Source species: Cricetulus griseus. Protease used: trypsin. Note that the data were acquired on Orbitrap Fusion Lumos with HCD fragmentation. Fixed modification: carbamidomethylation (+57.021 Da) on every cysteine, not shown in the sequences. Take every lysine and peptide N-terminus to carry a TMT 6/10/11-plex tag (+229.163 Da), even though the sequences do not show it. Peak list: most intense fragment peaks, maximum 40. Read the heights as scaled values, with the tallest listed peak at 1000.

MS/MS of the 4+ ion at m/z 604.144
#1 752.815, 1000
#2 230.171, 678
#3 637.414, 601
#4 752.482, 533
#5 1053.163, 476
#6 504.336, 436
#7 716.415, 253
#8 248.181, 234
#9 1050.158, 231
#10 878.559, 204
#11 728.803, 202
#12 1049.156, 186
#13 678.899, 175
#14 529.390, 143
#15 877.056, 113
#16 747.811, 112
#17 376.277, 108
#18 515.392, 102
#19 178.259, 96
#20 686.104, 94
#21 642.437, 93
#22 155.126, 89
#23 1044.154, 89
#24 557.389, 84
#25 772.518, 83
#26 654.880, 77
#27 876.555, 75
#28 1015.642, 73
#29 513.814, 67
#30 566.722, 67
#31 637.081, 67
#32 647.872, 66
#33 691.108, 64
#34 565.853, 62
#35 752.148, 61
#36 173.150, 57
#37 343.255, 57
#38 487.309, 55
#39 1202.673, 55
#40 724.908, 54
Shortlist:
1. IKKPEGKPDQK: 99%
Mods: only the fixed ones
Chemical formula: C96[13C]20H198N21[15N]5O27
Monoisotopic mass: 2412.5442 Da
Intensity explained: 38%
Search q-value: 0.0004
Peak identities: 230.171: tag ion; 637.414: b9^3+; 504.336: y2; 716.415: y4; 678.899: y8^2+; 529.390: b3^2+; 376.277: y1; 642.437: b5^2+; 566.722: b7^3+; 691.108: y10^3+; 565.853: y6^2+; 343.255: b1; 487.309: y2-NH3